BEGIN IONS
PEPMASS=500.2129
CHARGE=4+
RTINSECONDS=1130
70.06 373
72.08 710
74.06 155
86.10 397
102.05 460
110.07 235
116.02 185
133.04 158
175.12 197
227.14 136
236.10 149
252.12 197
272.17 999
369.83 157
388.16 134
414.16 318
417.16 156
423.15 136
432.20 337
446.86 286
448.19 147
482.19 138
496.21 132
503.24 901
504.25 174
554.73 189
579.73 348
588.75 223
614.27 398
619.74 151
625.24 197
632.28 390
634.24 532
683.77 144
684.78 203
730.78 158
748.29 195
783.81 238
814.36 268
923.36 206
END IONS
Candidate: IC(+57.02)NHC(+57.02)THPSC(+57.02)VEAC(+57.02)PR, near certain
Mods: carbamidomethylation on C2, carbamidomethylation on C5, carbamidomethylation on C10 and carbamidomethylation on C14
Matched intensity: 67%
Backbone bonds with an ion: 8 of 15
Taxon: Haloferax mediterranei
Neutral mass: 1996.822 Da
Identified fragments:
y1: 175.12
y2: 272.17
y3: 432.20
y4: 503.24
y4²⁺: 252.12
y5: 632.28
b3: 388.16
b7: 923.36
b10²⁺: 634.24
b11²⁺: 683.77
b12²⁺: 748.29
b13²⁺: 783.81
y5-H2O: 614.27
b10-H2O²⁺: 625.24
imm P: 70.06
imm V: 72.08
imm T: 74.06
imm L/I: 86.10
imm E: 102.05
imm H: 110.07
imm C(cam): 133.04

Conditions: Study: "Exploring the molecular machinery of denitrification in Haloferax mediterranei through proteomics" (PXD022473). Sampled organism(s): Haloferax mediterranei ATCC 33500. Experimental condition: strain: R-4 (ATCC 33500); material: membrane fraction (detergent micelles); genotype: wild type; treatment: anaerobic with 50 mM nitrate (denitrifying); time: 6 days anaerobic incubation; medium: 20% salt water with 0.5% yeast extract; extract: Triton X-100 solubilised membrane proteins; method: reversed-phase peptide LC, positive ESI QTOF, Auto MS/MS. Digestion: trypsin. Acquired with CID fragmentation.